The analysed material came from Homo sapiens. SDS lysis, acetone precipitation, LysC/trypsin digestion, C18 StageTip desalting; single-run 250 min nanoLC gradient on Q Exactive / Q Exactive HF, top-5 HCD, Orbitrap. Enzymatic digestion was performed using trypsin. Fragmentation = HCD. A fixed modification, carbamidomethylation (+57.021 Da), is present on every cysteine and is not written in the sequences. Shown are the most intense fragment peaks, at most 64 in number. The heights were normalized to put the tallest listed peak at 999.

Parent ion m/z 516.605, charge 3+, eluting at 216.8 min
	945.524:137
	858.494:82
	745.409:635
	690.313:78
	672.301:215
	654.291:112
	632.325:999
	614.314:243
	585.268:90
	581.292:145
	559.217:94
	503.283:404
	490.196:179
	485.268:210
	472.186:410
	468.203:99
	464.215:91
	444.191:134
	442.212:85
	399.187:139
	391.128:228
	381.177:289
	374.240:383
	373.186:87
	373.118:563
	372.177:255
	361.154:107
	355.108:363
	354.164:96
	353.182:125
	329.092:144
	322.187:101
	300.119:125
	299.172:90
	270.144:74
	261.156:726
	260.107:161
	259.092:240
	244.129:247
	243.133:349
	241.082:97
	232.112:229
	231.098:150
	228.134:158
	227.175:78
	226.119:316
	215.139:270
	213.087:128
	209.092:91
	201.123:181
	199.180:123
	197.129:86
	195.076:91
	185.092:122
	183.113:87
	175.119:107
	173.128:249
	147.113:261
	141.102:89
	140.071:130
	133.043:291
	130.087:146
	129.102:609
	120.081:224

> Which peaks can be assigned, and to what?
632.325 y5 | 261.156 y2 | 745.409 y6 | 129.102 y1-H2O | 373.118 b3-H2O | 472.186 b4-H2O | 503.283 y4 | 374.240 y3 | 243.133 int(LE) | 133.043 Imm-C(cam) | 215.139 int(LE-CO) | 147.113 y1 | 372.177 int(LEE) | 173.128 int(LS-CO) | 244.129 y2-NH3 | 614.314 y5-H2O | 259.092 int(EE) | 232.112 int(CV-CO) | 391.128 b3 | 672.301 b6-H2O | 485.268 y4-H2O | 201.123 int(LS) | 490.196 b4 | 260.107 int(CV) | 228.134 int(LN) | 231.098 b2 | 130.087 y1-NH3 | 945.524 y8 | 213.087 b2-H2O | 199.180 int(LL-CO) | 361.154 int(TCV) | 241.082 int(EE-H2O) | 354.164 int(LEE-H2O) | 585.268 b5-H2O | 183.113 int(LS-H2O) | 858.494 y7 | 690.313 b6 | 227.175 int(LL)

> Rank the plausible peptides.
1) ETCVLSLLEELNK: 99%

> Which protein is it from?
Adhesion G-protein coupled receptor F1 (ADGRF1, Q5T601), residues 297 to 309.

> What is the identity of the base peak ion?
Peak m/z 632.325 -> y5: the last 5 residues (EELNK), charge 1+.

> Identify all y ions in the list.
y1, y2, y3, y4, y5, y6, y7 and y8.

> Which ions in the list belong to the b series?
b2, b3, b4 and b6.